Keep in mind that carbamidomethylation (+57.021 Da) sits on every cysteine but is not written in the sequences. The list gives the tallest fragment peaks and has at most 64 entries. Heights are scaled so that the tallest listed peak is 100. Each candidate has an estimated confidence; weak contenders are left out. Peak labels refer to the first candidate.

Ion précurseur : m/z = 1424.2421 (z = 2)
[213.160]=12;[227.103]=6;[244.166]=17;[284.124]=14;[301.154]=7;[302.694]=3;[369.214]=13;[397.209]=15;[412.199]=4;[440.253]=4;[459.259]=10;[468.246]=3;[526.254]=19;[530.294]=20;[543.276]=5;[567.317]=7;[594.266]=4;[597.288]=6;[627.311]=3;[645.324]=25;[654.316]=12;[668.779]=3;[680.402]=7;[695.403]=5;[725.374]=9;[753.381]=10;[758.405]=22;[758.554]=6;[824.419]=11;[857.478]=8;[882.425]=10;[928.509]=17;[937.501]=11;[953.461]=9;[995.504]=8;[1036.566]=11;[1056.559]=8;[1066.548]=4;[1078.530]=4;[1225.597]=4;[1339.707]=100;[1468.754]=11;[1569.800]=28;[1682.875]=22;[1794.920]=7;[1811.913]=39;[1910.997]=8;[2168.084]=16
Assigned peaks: 213.160 [b2], 227.103 [internal PE], 244.166 [y2], 284.124 [internal PEG], 397.209 [internal VAPE], 412.199 [internal PWQ], 459.259 [y5], 526.254 [internal PEGIE], 530.294 [y6], 567.317 [b6], 627.311 [y7-H2O], 645.324 [y7], 680.402 [b7], 758.405 [y8], 857.478 [y9], 928.509 [y10], 937.501 [b9], 1036.566 [b10], 1056.559 [y11], 1225.597 [y12-NH3], 1339.707 [y13], 1468.754 [y14], 1569.800 [y15], 1682.875 [y16], 1794.920 [y17-NH3], 1811.913 [y17], 1910.997 [y18], 2168.084 [y20]
Call: LVAPEGIEQVELTEPWQAVIDAGGTPK
Reliability: 0.99
Mods: none | Molecular formula: C128H203N31O42 | Theoretical neutral mass: 2846.4702 Da | Precursor error: -0.2 ppm | Intensity explained: 77% | Bonds covered: 17 of 26 | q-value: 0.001 | Protein: Cysteine protease YraA (yraA1, A0ABY3YVX8) | Taxon: Streptomyces rimosus | Specificity: one end was not made by the enzyme | Order not shown by the fragments: L1-V2, A3-G6, E8-Q9, P15-W16, G23-T25, P26-K27

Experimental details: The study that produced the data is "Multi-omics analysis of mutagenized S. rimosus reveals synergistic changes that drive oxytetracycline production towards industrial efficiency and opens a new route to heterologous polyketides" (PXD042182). Organism: Streptomyces rimosus subsp. rimosus. The sample: material: cells. Protein cleavage by trypsin. What were the spectra measured on? Q Exactive HF. Multiply charged fragments may be listed at their singly charged m/z, since the data were charge-deconvoluted.